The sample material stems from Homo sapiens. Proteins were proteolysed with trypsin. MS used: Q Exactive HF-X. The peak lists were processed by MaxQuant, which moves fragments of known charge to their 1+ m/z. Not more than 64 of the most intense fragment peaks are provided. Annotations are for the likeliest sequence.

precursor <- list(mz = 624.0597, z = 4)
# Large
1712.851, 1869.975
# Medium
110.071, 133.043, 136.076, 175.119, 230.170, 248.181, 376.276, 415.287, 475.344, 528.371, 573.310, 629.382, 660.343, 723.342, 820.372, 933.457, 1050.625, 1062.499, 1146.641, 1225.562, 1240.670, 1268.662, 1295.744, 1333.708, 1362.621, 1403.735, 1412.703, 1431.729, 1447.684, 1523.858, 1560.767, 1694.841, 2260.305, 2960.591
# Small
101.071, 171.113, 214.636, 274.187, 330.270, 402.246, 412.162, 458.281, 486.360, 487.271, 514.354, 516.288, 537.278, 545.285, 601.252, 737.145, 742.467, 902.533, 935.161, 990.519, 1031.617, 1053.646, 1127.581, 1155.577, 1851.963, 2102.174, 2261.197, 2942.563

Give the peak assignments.
175.12 = y1 +R | 274.19 = y2 +V | 402.25 = y3 +Q | 516.29 = y4 +N | 573.31 = y5 +G | 660.34 = y6 +S | 820.37 = y7 +C[Carbamidomethyl] | 933.46 = y8 +L | 1062.50 = y9 +E | 1225.56 = y10 +Y | 1362.62 = y11 +H | 171.11 = b2 +IG | 528.37 = b3 +K[TMT6plex] | 742.47 = b5 +VD | 1268.66 = b9 | 1431.73 = b10 +Y | 1560.77 = b11 +E | 1240.67 = a9 | 1403.74 = a10 | 514.35 = internal GK[TMT6plex]V | 629.38 = internal GK[TMT6plex]VD | 101.07 = Imm-Q | 110.07 = Imm-H | 133.04 = Imm-C(cam) | 136.08 = Imm-Y | 230.17 = whole tag

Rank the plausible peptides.
* IGK[TMT6plex]VDC[Carbamidomethyl]TQHYELC[Carbamidomethyl]SGNQVR [0.99]

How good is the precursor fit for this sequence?
Calc. m/z 624.0599, error -0.2 ppm.

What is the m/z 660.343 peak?
m/z 660.343, ion y6, the last 6 residues (SGNQVR), charge 1+.

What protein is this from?
Thioredoxin domain-containing protein 5 (TXNDC5, Q8NBS9), residues 242 to 260.